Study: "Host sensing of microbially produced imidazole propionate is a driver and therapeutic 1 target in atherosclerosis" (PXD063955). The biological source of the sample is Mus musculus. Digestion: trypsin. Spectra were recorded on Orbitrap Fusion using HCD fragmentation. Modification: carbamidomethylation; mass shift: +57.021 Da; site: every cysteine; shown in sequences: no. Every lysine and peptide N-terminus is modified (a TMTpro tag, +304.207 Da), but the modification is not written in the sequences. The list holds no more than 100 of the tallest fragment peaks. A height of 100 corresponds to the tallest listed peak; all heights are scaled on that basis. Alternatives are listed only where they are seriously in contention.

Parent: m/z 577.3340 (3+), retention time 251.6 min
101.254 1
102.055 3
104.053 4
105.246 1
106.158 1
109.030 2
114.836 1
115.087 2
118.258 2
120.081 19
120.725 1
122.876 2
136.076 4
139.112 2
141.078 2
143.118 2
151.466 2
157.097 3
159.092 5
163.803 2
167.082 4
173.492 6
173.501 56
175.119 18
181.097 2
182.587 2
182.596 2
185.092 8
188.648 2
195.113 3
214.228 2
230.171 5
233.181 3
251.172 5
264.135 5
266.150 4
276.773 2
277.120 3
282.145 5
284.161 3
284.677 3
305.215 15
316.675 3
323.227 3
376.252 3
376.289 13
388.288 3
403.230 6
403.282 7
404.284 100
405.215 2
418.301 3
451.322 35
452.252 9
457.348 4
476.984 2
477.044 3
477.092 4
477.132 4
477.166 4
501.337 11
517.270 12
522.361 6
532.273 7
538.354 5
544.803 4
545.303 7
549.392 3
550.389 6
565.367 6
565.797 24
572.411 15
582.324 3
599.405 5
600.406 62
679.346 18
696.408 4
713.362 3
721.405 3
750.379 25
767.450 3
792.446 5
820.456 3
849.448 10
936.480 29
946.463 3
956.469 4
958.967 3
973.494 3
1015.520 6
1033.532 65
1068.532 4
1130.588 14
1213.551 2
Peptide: VPVPPSVAFELDR
Confidence in the match: firm
Mods: only the fixed ones; Formula: C74[13C]7H129N17[15N]2O22; Error: +3.8 ppm; Matched intensity: 64%; Bond coverage: 11 of 12; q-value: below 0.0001; From protein: Rho guanine nucleotide exchange factor 1 (Arhgef1, Q61210); Protein's organism: Mus musculus; Stretches of unproven order: L11-D12
Annotation: 175.119 is y1 | 403.230 is y3 | 532.273 is y4 | 679.346 is y5 | 750.379 is y6 | 849.448 is y7 | 936.480 is y8 | 1033.532 is y9 | 517.270 is y9²⁺ | 1130.588 is y10 | 565.797 is y10²⁺ | 404.284 is b1 | 501.337 is b2 | 600.406 is b3 | 1015.520 is y9-H2O | 376.289 is a1 | 572.411 is a3 | 157.097 is int(PS-CO) | 167.082 is int(PS-H2O) | 185.092 is int(PS) | 195.113 is int(PP) | 264.135 is int(PPS-H2O) | 266.150 is int(PSV-H2O) | 277.120 is int(FE) | 282.145 is int(PPS) | 284.161 is int(PSV) | 405.215 is int(SVAF) | 452.252 is int(PPSVA) | 102.055 is imm E | 120.081 is imm F | 305.215 is cleaved tag